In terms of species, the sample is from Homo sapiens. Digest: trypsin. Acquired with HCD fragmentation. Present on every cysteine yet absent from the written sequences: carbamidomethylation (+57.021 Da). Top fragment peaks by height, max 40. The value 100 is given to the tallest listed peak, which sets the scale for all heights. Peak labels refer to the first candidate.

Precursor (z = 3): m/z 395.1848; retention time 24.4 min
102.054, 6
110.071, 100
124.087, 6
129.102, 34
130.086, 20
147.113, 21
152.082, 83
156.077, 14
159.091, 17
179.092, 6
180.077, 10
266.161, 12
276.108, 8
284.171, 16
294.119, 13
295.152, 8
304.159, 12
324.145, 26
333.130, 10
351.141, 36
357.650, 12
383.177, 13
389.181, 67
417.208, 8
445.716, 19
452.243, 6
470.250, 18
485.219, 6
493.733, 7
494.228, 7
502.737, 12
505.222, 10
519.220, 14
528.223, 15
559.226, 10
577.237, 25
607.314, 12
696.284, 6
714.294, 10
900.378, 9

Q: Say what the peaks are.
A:
  110.071 imm. H
  152.082 a1+
  389.181 prec-H2O+++
  351.141 b3+
  129.102 y1-H2O+
  324.145 int(HW)
  577.237 b5+
  147.113 y1+
  130.086 y1-NH3+
  445.716 y7++
  470.250 y3+
  159.091 imm. W
  284.171 y2+
  519.220 b8++
  294.119 b2+
  304.159 y4++
  502.737 y8++
  607.314 y4+
  266.161 y2-H2O+
  357.650 b6++
  559.226 b5-H2O+
  714.294 b6+
  333.130 b3-H2O+
  180.077 b1+
  900.378 b7+
  417.208 y6++
  276.108 b2-H2O+
  494.228 y8-NH3++
  493.733 y8-H2O++
  452.243 y3-H2O+
  696.284 b6-H2O+
  102.054 imm. E

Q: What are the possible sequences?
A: [+42.0106]-HNGPEHWHK (confidence 99%)